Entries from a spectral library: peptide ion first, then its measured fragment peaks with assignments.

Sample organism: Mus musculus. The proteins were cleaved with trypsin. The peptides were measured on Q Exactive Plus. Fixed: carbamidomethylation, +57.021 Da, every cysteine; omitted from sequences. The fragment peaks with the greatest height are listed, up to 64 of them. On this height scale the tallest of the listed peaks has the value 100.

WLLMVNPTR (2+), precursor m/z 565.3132
[84.045, 6]; [84.081, 13]
[84.230, 3]; [86.097, 68] immonium L/I
[87.056, 3] immonium N; [89.060, 4]
[92.843, 3]; [101.071, 3]
[102.055, 5]; [104.053, 5] immonium M
[105.089, 2]; [110.072, 18]
[120.081, 24]; [129.102, 15]
[130.065, 22]; [130.086, 3]
[132.080, 5]; [136.076, 6]
[147.113, 10]; [157.133, 6]
[158.091, 2] y1-NH3; [159.091, 40] immonium W
[170.059, 10]; [175.119, 26] y1
[181.097, 3] int PT-H2O; [187.086, 6]
[197.129, 3]; [199.107, 4] int PT
[200.143, 13]; [210.125, 3]
[212.103, 4] int NP; [215.139, 3]
[217.136, 4] int LM-CO; [221.049, 3]
[227.102, 3]; [227.154, 5]
[235.118, 5]; [245.130, 5] int LM
[255.148, 42]; [272.175, 76] a2
[283.142, 4]; [297.513, 3]
[300.170, 32] b2; [303.151, 11]
[305.161, 4]; [306.155, 5]
[310.174, 3]; [322.186, 22]
[331.176, 4]; [356.192, 12] y3-NH3
[373.214, 14] y3; [413.255, 3] b3
[419.242, 5]; [487.261, 15] y4
[489.241, 3]; [548.245, 11]
[586.330, 32] y5; [656.333, 3]
[717.368, 40] y6; [782.455, 8]
[830.453, 100] y7; [943.535, 21] y8
Posterior probability: 99%

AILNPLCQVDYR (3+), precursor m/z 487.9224
[102.055, 4]; [109.065, 5]
[110.071, 34]; [115.075, 3]
[120.081, 68]; [123.080, 10]
[129.102, 33]; [130.086, 14]
[133.043, 17] immonium C(cam); [133.086, 4]
[136.075, 13] immonium Y; [139.075, 5]
[143.118, 15]; [147.112, 27]
[153.090, 4]; [157.133, 55] a2
[158.092, 4] y1-NH3; [169.086, 12]
[171.113, 4]; [175.119, 23] y1
[178.064, 4]; [183.113, 12]
[183.149, 22] int PL-CO; [185.128, 28] b2
[199.180, 9] int IL-CO; [200.138, 4] int LN-CO
[201.123, 9]; [204.134, 9]
[211.144, 5] int PL; [214.143, 9]
[215.139, 4]; [227.175, 5] int IL
[228.134, 13] int LN; [235.119, 4]
[260.197, 9]; [261.200, 10]
[262.120, 4]; [263.138, 4]
[289.097, 8] int CQ; [294.181, 12]
[308.159, 4]; [330.110, 9]
[338.182, 100] y2; [371.173, 8] int PLC
[372.191, 5]; [374.218, 5]
[375.174, 4]; [412.255, 18] b4
[417.188, 14]; [453.207, 25] y3
[469.245, 4]; [477.238, 9]
[478.742, 4]; [492.280, 5] b5-NH3
[494.295, 9]; [509.308, 13] b5
[525.758, 4] y8^2+; [530.271, 13]
[552.279, 18] y4; [680.332, 20] y5
[746.454, 4]; [823.338, 4] y6-NH3
[840.366, 45] y6; [1050.492, 10] y8
Posterior probability: 99%